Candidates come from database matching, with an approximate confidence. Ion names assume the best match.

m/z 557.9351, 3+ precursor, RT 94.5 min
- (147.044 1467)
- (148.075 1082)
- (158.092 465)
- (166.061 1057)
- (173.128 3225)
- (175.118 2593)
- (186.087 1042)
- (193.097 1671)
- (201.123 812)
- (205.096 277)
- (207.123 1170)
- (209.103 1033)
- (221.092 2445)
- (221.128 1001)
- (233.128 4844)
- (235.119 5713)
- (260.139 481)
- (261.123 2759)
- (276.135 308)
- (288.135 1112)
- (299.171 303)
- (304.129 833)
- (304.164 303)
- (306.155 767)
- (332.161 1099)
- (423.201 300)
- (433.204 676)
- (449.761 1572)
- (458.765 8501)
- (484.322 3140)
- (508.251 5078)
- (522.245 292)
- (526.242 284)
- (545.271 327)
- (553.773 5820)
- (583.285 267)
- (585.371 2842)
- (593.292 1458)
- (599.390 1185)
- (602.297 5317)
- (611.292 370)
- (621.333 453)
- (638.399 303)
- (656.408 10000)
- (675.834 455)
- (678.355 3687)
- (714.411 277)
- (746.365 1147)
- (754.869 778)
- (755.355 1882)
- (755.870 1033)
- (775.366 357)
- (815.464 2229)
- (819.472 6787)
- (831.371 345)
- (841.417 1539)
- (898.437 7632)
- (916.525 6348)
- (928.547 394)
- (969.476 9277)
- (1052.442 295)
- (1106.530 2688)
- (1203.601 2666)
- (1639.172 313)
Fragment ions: 158.092 is y1-NH3, 175.118 is y1, 193.097 is a2, 205.096 is internal GF, 207.123 is internal PH-CO, 209.103 is internal HA, 221.092 is b2, 235.119 is internal PH, 304.129 is b3-H2O, 304.164 is y2, 306.155 is internal PHA, 508.251 is y4, 526.242 is b10++, 553.773 is y10++, 593.292 is y11-H2O++, 602.297 is y11++, 611.292 is b12++, 621.333 is y5, 675.834 is y12++, 678.355 is y6, 746.365 is y14-NH3++, 754.869 is y14++, 831.371 is b8, 841.417 is y7, 898.437 is y8, 969.476 is y9, 1106.530 is y10, 1203.601 is y11
Proposed peptide: YGTFPHAGYGLGFER [near certain]
Mods: none; Elemental formula: C79H106N20O21; Theoretical neutral mass: 1670.7841 Da; Precursor error: -0.4 ppm; Cleavages seen: 14 of 14; Protein match: Asparagine--tRNA ligase (asnS, Q6MP15); Residues: 474-488; Organism: Bdellovibrio bacteriovorus; Precursor neutral mass: 1670.783 Da; Order not fixed by the main ion series: none
Likely also present: SLPYATPLVR (2+, m/z 558.82): 201.123 is b2, 484.322 is y4, 585.371 is y5, 656.408 is y6, 819.472 is y7, 916.525 is y8

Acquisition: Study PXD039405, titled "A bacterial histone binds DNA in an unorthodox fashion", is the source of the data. Recorded for this sample: organism: Bdellovibrio bacteriovorus; material: cells; extract: whole cell extract; method: Q Exactive, HCD, 120 min gradient. Proteins were subjected to digestion with trypsin. Tandem mass spectra were obtained by HCD.